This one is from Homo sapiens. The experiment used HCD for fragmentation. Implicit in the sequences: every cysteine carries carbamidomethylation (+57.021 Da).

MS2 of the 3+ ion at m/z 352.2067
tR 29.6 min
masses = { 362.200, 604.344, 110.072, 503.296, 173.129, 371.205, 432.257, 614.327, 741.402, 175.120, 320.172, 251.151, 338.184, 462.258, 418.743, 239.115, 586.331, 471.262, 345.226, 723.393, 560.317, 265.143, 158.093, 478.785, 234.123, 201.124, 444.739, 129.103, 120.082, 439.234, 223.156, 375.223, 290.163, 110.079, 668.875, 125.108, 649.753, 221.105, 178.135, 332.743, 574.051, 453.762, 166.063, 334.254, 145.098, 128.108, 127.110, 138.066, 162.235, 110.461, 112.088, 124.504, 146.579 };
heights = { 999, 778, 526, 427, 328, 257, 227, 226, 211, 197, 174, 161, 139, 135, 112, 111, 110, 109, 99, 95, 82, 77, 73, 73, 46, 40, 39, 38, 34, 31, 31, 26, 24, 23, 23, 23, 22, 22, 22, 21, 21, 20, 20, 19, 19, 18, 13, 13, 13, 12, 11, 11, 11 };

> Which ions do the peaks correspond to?
175.120  y1
345.226  y3
432.257  y4
503.296  y5
604.344  y6
741.402  y7
371.205  y7++
471.262  y9++
201.124  b2
158.093  y1-NH3
586.331  y6-H2O
723.393  y7-H2O
362.200  y7-H2O++
418.743  y8-H2O++
462.258  y9-H2O++
173.129  a2
221.105  internal HT-H2O
223.156  internal LH-CO
239.115  internal HT
251.151  internal LH
320.172  internal SLH-H2O
338.184  internal SLH
439.234  internal SLHT
110.072  imm. H
112.088  imm. R-NH3

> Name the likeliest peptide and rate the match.
1) LSLHTASGLR	99%